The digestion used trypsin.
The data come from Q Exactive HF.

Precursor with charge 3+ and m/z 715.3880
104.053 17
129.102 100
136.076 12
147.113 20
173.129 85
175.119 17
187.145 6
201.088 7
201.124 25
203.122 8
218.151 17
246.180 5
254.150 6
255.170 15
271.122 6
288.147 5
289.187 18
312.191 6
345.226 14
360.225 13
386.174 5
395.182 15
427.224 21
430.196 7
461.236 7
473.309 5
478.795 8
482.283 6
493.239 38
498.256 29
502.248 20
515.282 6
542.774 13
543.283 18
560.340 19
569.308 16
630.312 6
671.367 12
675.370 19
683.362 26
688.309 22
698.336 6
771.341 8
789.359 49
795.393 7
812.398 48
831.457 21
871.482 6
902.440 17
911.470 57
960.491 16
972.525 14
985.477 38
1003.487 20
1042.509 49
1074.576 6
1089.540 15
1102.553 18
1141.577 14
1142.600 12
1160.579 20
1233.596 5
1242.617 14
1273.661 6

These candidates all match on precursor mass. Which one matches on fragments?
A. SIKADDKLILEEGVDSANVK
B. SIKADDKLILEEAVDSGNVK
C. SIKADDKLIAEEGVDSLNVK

Answer: C, SIKADDKLIAEEGVDSLNVK. Compare the matched b and y ions: 10 for A, 10 for B and 16 for C.

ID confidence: 0.99
Peak assignments:
- y(1)-H2O, 129.102
- y(1), 147.113
- a(2), 173.129
- b(2), 201.124
- y(2), 246.180
- b(3)-NH3, 312.191
- y(3), 360.225
- internal KADD, 430.196
- y(4), 473.309
- b(5)-NH3, 498.256
- b(5), 515.282
- y(5), 560.340
- b(6), 630.312
- y(6), 675.370
- y(8), 831.457
- b(8), 871.482
- y(9), 960.491
- y(18)++, 972.525
- y(10), 1089.540
- y(11), 1160.579
- y(12), 1273.661